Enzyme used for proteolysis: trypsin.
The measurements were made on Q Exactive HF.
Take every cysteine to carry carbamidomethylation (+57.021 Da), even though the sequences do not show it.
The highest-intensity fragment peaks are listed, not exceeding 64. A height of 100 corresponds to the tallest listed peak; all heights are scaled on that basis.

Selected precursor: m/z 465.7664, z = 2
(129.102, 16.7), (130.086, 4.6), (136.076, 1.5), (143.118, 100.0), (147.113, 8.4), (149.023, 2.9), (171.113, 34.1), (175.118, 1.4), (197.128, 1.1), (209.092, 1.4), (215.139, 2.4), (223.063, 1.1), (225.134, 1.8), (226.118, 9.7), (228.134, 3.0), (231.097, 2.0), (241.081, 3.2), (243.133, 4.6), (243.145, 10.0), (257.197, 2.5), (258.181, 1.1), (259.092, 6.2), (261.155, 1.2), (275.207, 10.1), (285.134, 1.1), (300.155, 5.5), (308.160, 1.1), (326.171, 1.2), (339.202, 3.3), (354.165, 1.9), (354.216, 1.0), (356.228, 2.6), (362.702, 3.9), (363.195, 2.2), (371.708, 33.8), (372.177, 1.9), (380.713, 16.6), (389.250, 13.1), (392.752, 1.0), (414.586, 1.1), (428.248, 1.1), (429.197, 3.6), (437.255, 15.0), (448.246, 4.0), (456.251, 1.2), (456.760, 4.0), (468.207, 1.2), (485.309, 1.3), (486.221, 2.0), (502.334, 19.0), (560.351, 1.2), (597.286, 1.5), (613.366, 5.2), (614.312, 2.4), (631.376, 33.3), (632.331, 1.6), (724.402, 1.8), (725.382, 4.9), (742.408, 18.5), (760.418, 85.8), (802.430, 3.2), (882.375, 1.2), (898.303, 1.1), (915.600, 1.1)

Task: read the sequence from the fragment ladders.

The precursor at m/z 465.7664 with charge 2+ has a neutral mass of 929.518 Da.

y ions read from the C-terminal end; the starting point is water plus a proton (19.018):
y1 147.113: +128.095 = K
y2 275.207: +128.094 = K
y3 389.250: +114.043 = N
y4 502.334: +113.084 = L/I
y5 631.376: +129.042 = E
y6 760.418: +129.042 = E
The last y ion falls 170.11 short of MH+, which corresponds to tentatively A + V, or G + L/I, order unknown

b series (read from the N-terminus; start 1.007, a proton):
b2 171.113: +170.106 = tentatively A + V, or G + L/I, order unknown
b3 300.155: +129.042 = E
b4 429.197: +129.042 = E

Partial sequence: [170.106]EELNKK. Mass does not tell L from I, so L stands for either.

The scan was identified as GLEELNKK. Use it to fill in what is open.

170.106: GL, 170.106 by calculation
Whole peptide: calculated 929.518 Da, measured 929.518.

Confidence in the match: very high
Peak annotations: 147.113: y1; 275.207: y2; 389.250: y3; 502.334: y4; 631.376: y5; 760.418: y6; 380.713: y6(2+); 437.255: y7(2+); 171.113: b2; 300.155: b3; 429.197: b4; 129.102: y1-18; 130.086: y1-17; 257.197: y2-18; 258.181: y2-17; 485.309: y4-17; 613.366: y5-18; 742.408: y6-18; 371.708: y6-18(2+); 428.248: y7-18(2+); 143.118: a2; 456.760: prec-18(2+); 215.139: int(LE-28); 228.134: int(LN); 231.097: int(EE-28); 241.081: int(EE-18); 243.133: int(LE); 243.145: int(NK); 259.092: int(EE); 354.165: int(LEE-18); 356.228: int(LNK); 372.177: int(LEE); 486.221: int(EELN)